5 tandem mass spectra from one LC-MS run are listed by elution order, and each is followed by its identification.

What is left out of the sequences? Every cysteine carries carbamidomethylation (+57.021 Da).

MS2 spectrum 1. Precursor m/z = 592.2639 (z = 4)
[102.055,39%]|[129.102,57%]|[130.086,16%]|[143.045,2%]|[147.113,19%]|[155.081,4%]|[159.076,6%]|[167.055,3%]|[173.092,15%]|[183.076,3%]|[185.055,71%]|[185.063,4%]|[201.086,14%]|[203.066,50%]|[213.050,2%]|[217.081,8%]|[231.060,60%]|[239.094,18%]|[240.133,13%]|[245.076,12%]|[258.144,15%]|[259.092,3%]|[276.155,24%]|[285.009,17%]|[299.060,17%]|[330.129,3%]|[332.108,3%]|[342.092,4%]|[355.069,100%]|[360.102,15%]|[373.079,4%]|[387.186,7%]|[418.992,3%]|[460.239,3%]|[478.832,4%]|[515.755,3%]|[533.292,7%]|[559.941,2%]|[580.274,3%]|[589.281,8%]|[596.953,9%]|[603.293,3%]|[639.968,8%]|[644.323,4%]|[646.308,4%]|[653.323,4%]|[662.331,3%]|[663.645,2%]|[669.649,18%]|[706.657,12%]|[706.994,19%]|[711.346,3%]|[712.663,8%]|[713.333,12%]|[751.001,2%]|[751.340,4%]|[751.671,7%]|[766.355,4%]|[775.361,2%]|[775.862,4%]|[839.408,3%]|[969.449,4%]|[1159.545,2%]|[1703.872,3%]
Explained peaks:
mz,ion
102.055,immonium E
129.102,y1-H2O
130.086,y1-NH3
147.113,y1
203.066,a2
213.050,b2-H2O
231.060,b2
258.144,y2-H2O
276.155,y2
330.129,internal EAE
332.108,a3
342.092,b3-H2O
360.102,b3
387.186,y3-H2O
460.239,y7(2+)
515.755,y8-H2O(2+)
533.292,y4
559.941,y13(3+)
580.274,y9-H2O(2+)
589.281,y9(2+)
644.323,y5-H2O
653.323,y10(2+)
662.331,y5
669.649,y16(3+)
712.663,y17(3+)
751.001,y18(3+)
751.340,y18(3+)+i
751.671,y18(3+)+2i
766.355,y12-H2O(2+)
775.361,y12(2+)
775.862,y12(2+)+i
839.408,y13(2+)
1159.545,y9-H2O
Match: DDEAEEKEDKEEEKEKEEK
Confidence: confident, 99%
Precursor error: -1.2 ppm

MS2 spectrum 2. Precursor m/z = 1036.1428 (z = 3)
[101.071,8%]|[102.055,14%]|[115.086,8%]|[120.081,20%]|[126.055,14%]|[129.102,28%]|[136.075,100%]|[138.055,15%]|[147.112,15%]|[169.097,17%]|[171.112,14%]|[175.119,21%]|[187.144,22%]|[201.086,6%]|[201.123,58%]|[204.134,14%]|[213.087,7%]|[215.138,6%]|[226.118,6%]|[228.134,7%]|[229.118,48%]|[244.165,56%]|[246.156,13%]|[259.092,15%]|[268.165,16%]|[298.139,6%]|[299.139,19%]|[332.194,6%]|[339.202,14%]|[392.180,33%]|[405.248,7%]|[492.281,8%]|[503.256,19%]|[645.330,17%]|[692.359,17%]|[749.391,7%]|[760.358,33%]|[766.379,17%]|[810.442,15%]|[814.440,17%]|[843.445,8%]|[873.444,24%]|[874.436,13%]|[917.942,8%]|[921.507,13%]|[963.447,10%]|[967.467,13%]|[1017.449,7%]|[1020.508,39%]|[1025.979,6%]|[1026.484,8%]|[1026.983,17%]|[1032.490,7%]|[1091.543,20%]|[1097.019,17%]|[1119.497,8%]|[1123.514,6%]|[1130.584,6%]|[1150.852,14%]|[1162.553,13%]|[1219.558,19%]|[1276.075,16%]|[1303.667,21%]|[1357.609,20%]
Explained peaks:
mz,ion
101.071,immonium Q
102.055,immonium E
120.081,immonium F
136.075,immonium Y
169.097,b2
175.119,y1
228.134,a3
246.156,y2
298.139,internal PAE
332.194,internal AFI
503.256,y4
645.330,y6
760.358,y7
873.444,y8
1020.508,y9
1091.543,y10
1357.609,b25-NH3(2+)
Match: PASPAEEDKMPPYDEQTQAFIDAAQEAR as its M+1 isotope
Confidence: fairly confident, 90%

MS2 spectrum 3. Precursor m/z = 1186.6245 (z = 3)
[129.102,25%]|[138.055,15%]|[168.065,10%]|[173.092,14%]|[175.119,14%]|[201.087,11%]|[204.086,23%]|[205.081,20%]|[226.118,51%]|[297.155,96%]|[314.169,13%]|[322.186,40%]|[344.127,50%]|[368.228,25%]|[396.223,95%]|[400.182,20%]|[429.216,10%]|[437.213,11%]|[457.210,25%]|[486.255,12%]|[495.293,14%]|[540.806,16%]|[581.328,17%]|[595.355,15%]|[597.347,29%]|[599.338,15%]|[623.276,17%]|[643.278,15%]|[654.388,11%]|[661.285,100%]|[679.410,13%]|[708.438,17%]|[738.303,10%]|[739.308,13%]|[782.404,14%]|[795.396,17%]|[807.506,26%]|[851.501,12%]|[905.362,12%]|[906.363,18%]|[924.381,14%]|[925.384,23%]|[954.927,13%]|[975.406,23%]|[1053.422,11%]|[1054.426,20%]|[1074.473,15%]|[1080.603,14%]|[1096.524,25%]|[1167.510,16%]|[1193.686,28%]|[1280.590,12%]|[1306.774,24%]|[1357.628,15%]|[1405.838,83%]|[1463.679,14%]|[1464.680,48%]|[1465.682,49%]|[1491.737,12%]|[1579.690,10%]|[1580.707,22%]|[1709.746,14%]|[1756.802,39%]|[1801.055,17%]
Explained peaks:
mz,ion
173.092,a2
201.087,b2
205.081,y2
297.155,internal PQA
314.169,b3
344.127,internal PMD
396.223,internal VPQA
400.182,internal PSSQ
457.210,internal PMDL
486.255,b5
540.806,b11(2+)
581.328,b6-H2O
597.347,b12(2+)
599.338,b6
643.278,y6-H2O
661.285,y6
851.501,b17(2+)
975.406,y10
1074.473,y11
1080.603,b11
1193.686,b12
1306.774,b13
1357.628,y14
1405.838,b14
1756.802,y18
1801.055,b18
Match: EALATLKPQAGLIVPQAVPSSQPSVVGAGEPMDLGE as its M+1 isotope
Confidence: fairly confident, 90%

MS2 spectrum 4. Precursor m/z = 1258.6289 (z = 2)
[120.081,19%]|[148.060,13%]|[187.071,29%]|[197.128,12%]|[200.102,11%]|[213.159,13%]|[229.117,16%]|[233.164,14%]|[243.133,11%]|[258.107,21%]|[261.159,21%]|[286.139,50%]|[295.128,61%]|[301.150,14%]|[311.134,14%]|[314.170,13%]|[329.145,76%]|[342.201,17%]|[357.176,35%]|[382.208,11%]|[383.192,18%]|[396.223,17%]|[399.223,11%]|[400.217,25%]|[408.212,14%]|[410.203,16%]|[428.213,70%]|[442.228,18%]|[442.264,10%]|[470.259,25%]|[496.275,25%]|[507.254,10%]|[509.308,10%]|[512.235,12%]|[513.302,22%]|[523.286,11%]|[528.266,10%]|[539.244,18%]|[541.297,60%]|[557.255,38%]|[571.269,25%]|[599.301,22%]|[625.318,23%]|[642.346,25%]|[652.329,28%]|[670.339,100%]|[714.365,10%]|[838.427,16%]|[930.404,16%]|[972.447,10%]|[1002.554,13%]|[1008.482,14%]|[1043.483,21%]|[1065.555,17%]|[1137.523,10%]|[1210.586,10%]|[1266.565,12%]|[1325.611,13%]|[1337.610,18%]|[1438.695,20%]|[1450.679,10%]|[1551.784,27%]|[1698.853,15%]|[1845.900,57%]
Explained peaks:
mz,ion
120.081,immonium F
148.060,y1
187.071,internal GE
200.102,b3
213.159,internal VL
229.117,internal EV
233.164,internal LF-CO
243.133,internal LE
258.107,internal AGE
261.159,internal LF
286.139,internal GEV
295.128,y2
301.150,a4
311.134,b4-H2O
314.170,internal LAE
329.145,b4
342.201,internal EVL
357.176,internal AGEV
396.223,internal PANL
399.223,internal GEVL
400.217,a5
408.212,y3
410.203,b5-H2O
428.213,b5
509.308,internal PANLL
513.302,a6
523.286,b6-H2O
541.297,b6
642.346,a7
652.329,b7-H2O
670.339,b7
838.427,b9
1008.482,y8
1065.555,b11
1137.523,y9
1266.565,y10
1337.610,y11
1450.679,y12
1845.900,y16
Match: AAGEVLEPANLLAEEKDEDLLFE as its M+1 isotope
Confidence: fairly confident, 90%

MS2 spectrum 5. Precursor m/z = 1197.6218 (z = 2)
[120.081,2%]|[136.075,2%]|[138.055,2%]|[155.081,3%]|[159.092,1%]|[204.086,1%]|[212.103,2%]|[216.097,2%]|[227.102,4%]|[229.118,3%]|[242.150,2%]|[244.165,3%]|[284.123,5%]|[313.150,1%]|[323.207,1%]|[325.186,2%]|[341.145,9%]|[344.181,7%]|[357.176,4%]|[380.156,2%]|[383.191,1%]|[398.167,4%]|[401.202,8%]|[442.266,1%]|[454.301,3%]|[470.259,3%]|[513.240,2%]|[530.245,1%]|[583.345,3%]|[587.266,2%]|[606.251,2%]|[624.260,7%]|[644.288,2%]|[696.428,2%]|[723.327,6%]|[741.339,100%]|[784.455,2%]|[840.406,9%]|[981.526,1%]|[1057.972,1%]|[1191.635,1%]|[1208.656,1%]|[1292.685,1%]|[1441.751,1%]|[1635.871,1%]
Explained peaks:
mz,ion
155.081,internal PG
212.103,internal PGG
227.102,internal PE
229.118,b2
242.150,internal QI
284.123,internal EGP
341.145,internal PGGE
344.181,y3
357.176,b3
383.191,y4-H2O
398.167,internal PGGEG
401.202,y4
442.266,a4
454.301,internal ILLN
470.259,b4
530.245,y5
583.345,b5
587.266,y6
644.288,y7
696.428,b6
723.327,y8-H2O
741.339,y8
840.406,y9
981.526,b9
1191.635,b11-NH3
1208.656,b11
1292.685,b12-NH3
1635.871,b15-NH3
Match: LDQILLNGNNITMLVPGGEGPEV as its M+1 isotope
Confidence: fairly confident, 85%

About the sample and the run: Sampled organism(s): Homo sapiens. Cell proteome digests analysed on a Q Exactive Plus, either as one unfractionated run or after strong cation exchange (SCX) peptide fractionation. Recorded for this sample: method: strong cation exchange fractionation; extract: strong cation exchange peptide fraction; fraction: SCX fraction 3. The experiment used HCD for fragmentation.